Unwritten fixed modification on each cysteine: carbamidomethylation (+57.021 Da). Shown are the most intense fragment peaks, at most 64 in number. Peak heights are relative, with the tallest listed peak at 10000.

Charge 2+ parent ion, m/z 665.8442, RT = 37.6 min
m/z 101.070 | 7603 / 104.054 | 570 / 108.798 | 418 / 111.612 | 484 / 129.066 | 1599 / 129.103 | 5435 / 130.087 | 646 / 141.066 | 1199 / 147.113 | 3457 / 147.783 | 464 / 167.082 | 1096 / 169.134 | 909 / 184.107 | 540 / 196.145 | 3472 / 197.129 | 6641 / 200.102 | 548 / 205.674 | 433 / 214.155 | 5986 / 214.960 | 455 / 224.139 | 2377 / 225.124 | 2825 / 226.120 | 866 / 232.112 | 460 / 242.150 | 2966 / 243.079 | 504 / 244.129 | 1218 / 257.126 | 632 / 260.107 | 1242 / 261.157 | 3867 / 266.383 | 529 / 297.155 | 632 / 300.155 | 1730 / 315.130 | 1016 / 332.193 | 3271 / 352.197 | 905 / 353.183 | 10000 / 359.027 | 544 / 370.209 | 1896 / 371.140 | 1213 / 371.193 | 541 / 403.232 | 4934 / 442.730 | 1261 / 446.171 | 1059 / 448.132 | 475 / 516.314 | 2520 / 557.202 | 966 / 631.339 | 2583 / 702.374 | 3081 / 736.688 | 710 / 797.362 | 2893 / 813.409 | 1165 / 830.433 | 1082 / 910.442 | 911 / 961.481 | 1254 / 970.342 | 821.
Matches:
#1 QLQMQADIAANK (prob. 0.99)
Molecular formula: C55H95N17O19S
Precursor mass error: +2.1 ppm
Share of listed intensity explained: 75%
Bond coverage: 10 of 11
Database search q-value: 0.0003
Protein: Outer membrane efflux protein (HMPREF9195_01034, A0AA87TF86)
Location: 47-58
Measured neutral mass: 1329.674 Da
Residues whose order the peaks leave open: Q1-L2
Fragment matches: y1 (147.113) | y2 (261.157) | y3 (332.193) | y4 (403.232) | y5 (516.314) | y6 (631.339) | y7 (702.374) | y8 (830.433) | y9 (961.481) | b2 (242.150) | b3 (370.209) | y1-18 (129.103) | y1-17 (130.087) | y2-17 (244.129) | y8-17 (813.409) | b2-18 (224.139) | b2-17 (225.124) | b3-18 (352.197) | b3-17 (353.183) | b7-18 (797.362) | b8-18 (910.442) | a1 (101.070) | a2 (214.155) | internal QA (200.102) | internal QM-28 (232.112) | internal AAN (257.126) | internal QM (260.107) | internal ADI (300.155) | internal QAD (315.130) | internal ADIA (371.193) | internal MQAD (446.171) | immonium M (104.054)

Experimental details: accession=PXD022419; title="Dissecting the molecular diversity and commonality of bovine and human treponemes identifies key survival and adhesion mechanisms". Sample conditions: material: cell pellet. Proteolysis: trypsin. What were the spectra measured on? Q Exactive.